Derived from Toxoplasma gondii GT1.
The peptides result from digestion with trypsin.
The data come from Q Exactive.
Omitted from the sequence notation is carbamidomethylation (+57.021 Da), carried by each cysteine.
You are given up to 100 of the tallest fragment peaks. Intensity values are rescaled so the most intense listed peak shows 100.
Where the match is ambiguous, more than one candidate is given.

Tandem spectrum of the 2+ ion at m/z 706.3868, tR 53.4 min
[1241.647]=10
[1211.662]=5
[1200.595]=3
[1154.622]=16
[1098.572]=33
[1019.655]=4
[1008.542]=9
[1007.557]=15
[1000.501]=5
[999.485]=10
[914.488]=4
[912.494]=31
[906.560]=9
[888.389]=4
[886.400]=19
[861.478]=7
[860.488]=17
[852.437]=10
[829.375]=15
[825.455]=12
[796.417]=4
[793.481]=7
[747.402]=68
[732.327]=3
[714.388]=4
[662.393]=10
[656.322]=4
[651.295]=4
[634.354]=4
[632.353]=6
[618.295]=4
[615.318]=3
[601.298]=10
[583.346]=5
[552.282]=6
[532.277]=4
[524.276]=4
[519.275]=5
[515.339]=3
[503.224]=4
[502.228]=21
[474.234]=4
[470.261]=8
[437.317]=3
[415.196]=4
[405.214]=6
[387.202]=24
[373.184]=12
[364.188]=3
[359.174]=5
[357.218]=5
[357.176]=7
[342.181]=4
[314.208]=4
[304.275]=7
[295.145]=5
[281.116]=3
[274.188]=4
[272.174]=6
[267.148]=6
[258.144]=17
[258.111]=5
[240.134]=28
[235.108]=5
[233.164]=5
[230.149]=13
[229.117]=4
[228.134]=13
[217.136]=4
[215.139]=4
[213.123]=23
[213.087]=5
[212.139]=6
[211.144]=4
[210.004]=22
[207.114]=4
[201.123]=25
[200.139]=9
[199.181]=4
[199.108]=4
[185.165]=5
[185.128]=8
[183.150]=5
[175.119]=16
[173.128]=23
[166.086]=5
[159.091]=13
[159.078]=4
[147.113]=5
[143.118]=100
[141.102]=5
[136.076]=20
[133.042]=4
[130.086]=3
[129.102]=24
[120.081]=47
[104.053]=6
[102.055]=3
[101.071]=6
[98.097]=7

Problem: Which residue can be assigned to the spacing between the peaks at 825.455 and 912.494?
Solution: The gap comes to 87.039. The residue that fits is serine (S), residue mass 87.032.

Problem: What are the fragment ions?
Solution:
- imm(F), 120.081
- y8, 1098.572
- y7, 912.494
- b2, 201.123
- internal-IWS, 387.202
- a2, 173.128
- imm(Y), 136.076
- y1, 175.119
- imm(W), 159.091
- y6, 825.455
- y5, 662.393
- internal-YFQI, 552.282
- imm(Q), 101.071
- y9, 1211.662
- b3, 314.208
- y2, 274.188

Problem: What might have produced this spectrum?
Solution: SLIWSYFQIVR, probability 99%

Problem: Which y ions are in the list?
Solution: y1, y2, y5, y6, y7, y8 and y9.